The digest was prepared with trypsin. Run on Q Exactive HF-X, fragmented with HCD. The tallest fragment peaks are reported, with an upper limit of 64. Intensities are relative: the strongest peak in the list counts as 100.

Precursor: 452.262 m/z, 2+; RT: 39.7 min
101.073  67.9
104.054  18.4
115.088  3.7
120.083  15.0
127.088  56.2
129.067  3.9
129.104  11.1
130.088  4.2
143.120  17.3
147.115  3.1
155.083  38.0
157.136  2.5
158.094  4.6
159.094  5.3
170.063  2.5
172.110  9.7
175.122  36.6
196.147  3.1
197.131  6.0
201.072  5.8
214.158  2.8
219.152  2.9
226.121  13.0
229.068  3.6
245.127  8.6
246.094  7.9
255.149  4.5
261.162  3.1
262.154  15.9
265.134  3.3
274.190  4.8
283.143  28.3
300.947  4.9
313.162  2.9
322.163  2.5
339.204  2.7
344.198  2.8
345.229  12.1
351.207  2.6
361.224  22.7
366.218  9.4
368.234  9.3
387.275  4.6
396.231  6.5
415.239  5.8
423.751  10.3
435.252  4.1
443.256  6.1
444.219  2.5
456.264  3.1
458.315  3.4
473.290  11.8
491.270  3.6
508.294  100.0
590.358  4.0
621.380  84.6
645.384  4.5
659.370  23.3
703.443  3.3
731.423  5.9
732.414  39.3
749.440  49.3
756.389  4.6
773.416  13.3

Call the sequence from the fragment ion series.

With a charge of 2+, the precursor at m/z 452.262 amounts to 902.509 Da as a neutral molecule.

Start at 19.018 (water plus a proton) and follow the y series from the C-terminus:
y1 175.122: +156.104 = R
y2 262.154: +87.032 = S
y3 361.224: +99.070 = V
y4 508.294: +147.070 = F
y5 621.380: +113.086 = L/I
y6 749.440: +128.060 = Q
What remains between the final y ion and the whole peptide (MH+)? 154.08 = perhaps G + P (order unknown)

b-ion series, N-terminus onward, starting at 1.007 (a proton):
b2 155.083: +154.076 = perhaps G + P (order unknown)
b3 283.143: +128.060 = Q
b4 396.231: +113.088 = L/I

Putting the steps together: {154.076}QLFVSR. This is not a full sequence. Any L could be I.

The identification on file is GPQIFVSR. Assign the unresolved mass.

154.076: GP, 154.074 by calculation
Total: 902.497 Da calculated, 902.509 Da from the precursor.

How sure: high
Interpreted peaks: {"y1": 175.122, "y2": 262.154, "y3": 361.224, "y4": 508.294, "y5": 621.380, "y6": 749.440, "y7^2": 423.751, "b2": 155.083, "b3": 283.143, "b4": 396.231, "y1-17": 158.094, "y2-17": 245.127, "y3-17": 344.198, "y4-17": 491.270, "y6-18": 731.423, "y6-17": 732.414, "y6-18^2": 366.218, "y7-17^2": 415.239, "b3-18": 265.134, "a2": 127.088, "a3": 255.149, "a4": 368.234, "prec-18^2": 443.256, "internal-PQ": 226.121, "internal-IF": 261.162, "internal-PQI": 339.204, "Imm-Q": 101.073, "Imm-F": 120.083}
Another precursor seems to contribute: MNWQAVR, charge 2, m/z 452.73; its peaks: b2 246.094, y2 274.190, y3 345.229, y4 473.290, y5 659.370, y6 773.416